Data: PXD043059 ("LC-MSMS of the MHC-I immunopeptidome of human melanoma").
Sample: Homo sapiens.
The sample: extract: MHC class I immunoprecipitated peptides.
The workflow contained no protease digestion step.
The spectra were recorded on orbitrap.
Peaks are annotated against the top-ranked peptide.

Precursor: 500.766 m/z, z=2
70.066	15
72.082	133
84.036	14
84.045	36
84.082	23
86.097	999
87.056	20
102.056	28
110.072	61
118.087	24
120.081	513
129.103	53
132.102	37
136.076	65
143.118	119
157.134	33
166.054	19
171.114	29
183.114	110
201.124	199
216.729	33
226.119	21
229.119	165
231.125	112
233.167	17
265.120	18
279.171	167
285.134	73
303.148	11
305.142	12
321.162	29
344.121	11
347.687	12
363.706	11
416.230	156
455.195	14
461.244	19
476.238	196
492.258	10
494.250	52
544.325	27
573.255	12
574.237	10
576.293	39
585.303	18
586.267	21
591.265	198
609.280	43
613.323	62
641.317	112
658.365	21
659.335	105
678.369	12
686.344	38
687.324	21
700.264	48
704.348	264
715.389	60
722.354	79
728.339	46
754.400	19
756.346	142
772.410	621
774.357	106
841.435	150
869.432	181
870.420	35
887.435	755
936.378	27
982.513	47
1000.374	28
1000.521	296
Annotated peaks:
132.102 y1 +L
279.171 y2 +F
416.230 y3 +H
544.325 y4 +K
658.365 y5 +N
715.389 y6 +G
772.410 y7 +G
887.435 y8 +D
229.119 b2 +LD
585.303 b6
722.354 b7 +H
869.432 b8 +F
870.420 y8-NH3
704.348 b7-H2O
201.124 a2
841.435 a8
492.258 precursor-NH3²⁺
1000.521 precursor
285.134 internal HF
344.121 internal DGGN
84.082 immonium K-NH3
86.097 immonium L/I
87.056 immonium N
110.072 immonium H
120.081 immonium F
Candidates, best first:
1) LDGGNKHFL | secure, 99%
Modifications: none
Chemical formula: C45H69N13O13
Calculated monoisotopic mass: 999.5138 Da
Protein: Melanocyte protein PMEL (PMEL, P40967)
Organism: Homo sapiens
Observed mass: 999.517 Da
Stretches of unproven order: none